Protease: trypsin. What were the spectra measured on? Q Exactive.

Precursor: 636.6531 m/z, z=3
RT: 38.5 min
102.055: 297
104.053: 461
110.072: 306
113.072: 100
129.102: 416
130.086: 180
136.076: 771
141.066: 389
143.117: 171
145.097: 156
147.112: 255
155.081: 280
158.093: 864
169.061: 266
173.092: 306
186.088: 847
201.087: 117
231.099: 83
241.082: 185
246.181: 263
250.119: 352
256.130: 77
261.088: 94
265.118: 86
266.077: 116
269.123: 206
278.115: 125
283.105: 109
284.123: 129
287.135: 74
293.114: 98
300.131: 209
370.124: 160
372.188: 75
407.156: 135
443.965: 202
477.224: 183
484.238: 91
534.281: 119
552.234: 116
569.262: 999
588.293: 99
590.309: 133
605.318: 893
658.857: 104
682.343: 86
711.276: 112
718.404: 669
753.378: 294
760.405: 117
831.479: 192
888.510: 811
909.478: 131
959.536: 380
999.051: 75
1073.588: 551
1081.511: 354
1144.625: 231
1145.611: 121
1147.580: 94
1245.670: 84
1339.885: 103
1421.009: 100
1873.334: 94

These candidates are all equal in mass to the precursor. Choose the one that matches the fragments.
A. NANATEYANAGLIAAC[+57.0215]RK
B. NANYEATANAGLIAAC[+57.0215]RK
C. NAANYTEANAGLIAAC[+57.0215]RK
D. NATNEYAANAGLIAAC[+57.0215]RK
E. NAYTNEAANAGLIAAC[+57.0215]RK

NANYEATANAGLIAAC[+57.0215]RK (B). Counting the matched b and y ions gives 11 for A, 13 for B, 10 for C, 11 for D and 10 for E.

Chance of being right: 99%
Matched peaks: y_1 (147.112) | y_4 (534.281) | y_5 (605.318) | y_6 (718.404) | y_7 (831.479) | y_8 (888.510) | y_9 (959.536) | y_10 (1073.588) | y_11 (1144.625) | y_12 (1245.670) | y_13^2 (658.857) | b_2 (186.088) | b_3 (300.131) | y_1-18 (129.102) | y_1-17 (130.086) | y_5-17 (588.293) | b_2-17 (169.061) | b_3-17 (283.105) | a_2 (158.093) | internal AT-28 (145.097) | internal AT-18 (155.081) | internal AT (173.092) | internal EA (201.087) | internal NY-28 (250.119) | internal YE-28 (265.118) | internal TAN-18 (269.123) | internal NY (278.115) | internal TAN (287.135) | internal YE (293.114) | internal NYE (407.156) | imm. E (102.055) | imm. Y (136.076)